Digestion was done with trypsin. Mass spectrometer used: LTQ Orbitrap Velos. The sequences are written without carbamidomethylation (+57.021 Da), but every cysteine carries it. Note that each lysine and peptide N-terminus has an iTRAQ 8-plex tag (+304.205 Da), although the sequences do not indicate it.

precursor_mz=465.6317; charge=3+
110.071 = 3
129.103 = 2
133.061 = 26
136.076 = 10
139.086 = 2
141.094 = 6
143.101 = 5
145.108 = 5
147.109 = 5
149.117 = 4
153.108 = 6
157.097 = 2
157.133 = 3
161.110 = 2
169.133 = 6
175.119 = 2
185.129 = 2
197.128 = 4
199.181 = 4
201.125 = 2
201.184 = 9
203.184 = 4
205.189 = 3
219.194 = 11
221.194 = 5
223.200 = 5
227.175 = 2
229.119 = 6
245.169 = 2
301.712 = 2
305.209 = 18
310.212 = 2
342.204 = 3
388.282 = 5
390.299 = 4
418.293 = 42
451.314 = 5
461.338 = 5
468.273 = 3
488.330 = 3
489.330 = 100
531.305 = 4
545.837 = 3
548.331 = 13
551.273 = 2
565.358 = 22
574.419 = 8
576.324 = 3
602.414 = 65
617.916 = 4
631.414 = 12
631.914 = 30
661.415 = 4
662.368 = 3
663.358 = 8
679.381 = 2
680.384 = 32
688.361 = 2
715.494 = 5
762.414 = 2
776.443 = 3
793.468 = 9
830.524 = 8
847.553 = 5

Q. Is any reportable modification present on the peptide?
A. No.

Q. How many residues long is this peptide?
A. 7 residues in total.

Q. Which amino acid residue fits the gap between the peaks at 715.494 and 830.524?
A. The residue mass of aspartate (D) is 115.027, which matches the gap of 115.030.

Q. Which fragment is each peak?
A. 133.061 = y1 +N, 565.358 = y2 +K, 680.384 = y3 +D, 793.468 = y4 +L, 418.293 = b1 +L, 489.330 = b2 +A, 602.414 = b3 +L, 715.494 = b4 +L, 830.524 = b5 +D, 631.914 = b6(2+) +K, 548.331 = y2-NH3, 662.368 = y3-H2O, 663.358 = y3-NH3, 776.443 = y4-NH3, 390.299 = a1, 461.338 = a2, 574.419 = a3, 157.133 = int. AL-CO, 185.129 = int. AL, 199.181 = int. LL-CO, 227.175 = int. LL, 229.119 = int. LD, 661.415 = int. LDK, 305.209 = intact tag

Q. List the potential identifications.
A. LALLDKN (very high)

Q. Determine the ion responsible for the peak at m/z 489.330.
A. m/z: 489.330 | Ion: b2 | Description: the first 2 residues (LA), charge 1+

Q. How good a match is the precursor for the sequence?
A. The error is -1.5 ppm relative to the theoretical m/z of 465.6324.

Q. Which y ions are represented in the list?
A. y1, y2, y3 and y4.

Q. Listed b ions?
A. b1, b2, b3, b4, b5 and b6.